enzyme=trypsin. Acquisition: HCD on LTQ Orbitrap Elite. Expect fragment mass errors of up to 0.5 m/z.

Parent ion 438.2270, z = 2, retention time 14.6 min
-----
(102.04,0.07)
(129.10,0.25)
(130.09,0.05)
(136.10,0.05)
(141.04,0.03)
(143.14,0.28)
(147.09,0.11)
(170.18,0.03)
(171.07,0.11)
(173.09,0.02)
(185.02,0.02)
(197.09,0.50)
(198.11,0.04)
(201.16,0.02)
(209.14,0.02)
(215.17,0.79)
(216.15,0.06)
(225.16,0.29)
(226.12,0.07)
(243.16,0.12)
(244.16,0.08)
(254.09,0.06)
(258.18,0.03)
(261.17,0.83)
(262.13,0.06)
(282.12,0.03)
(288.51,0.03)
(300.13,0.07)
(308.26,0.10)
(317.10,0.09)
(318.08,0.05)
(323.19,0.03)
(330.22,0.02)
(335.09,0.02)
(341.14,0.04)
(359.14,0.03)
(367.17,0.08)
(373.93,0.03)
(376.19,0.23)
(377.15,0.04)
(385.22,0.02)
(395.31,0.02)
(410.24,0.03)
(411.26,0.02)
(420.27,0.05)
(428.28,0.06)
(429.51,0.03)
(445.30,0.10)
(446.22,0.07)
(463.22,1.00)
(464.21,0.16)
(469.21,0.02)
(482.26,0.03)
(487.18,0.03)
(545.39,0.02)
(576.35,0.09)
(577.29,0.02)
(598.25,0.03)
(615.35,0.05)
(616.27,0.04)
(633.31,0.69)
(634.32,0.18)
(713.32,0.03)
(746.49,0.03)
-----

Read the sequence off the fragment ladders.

The neutral mass is 874.439 Da for the 2+ precursor at m/z 438.2270.

y series, read from the C-terminus, beginning at water plus a proton (19.018):
y1 147.09: +128.07 = K/Q
y2 261.17: +114.08 = N
y3 376.19: +115.02 = D
y4 463.22: +87.03 = S
y5 576.35: +113.13 = L/I
y6 633.31: +56.96 = G
y7 746.49: +113.18 = L/I
Going from the last y ion to the whole peptide (MH+): 128.96 = E

b series from the N-terminal end, starting value H+ (1.007):
b2 243.16: +242.15 = a gap, perhaps E + L/I, or K/Q + N
b3 300.13: +56.97 = G

The matched sequence, ELGLSDNK, has a theoretical mass of 874.440 Da. These steps cannot tell L from I or K from Q.

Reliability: secure
Assignments:
* 102.04 = a(1)+
* 129.10 = y(1)-H2O+
* 147.09 = y(1)+
* 215.17 = a(2)+
* 225.16 = b(2)-H2O+
* 243.16 = b(2)+
* 261.17 = y(2)+
* 282.12 = b(3)-H2O+
* 300.13 = b(3)+
* 317.10 = y(6)++
* 359.14 = y(3)-NH3+
* 376.19 = y(3)+
* 377.15 = y(3)+ 13C
* 395.31 = b(4)-H2O+
* 445.30 = y(4)-H2O+
* 463.22 = y(4)+
* 464.21 = y(4)+ 13C
* 482.26 = b(5)-H2O+
* 576.35 = y(5)+
* 577.29 = y(5)+ 13C
* 633.31 = y(6)+
* 634.32 = y(6)+ 13C
* 746.49 = y(7)+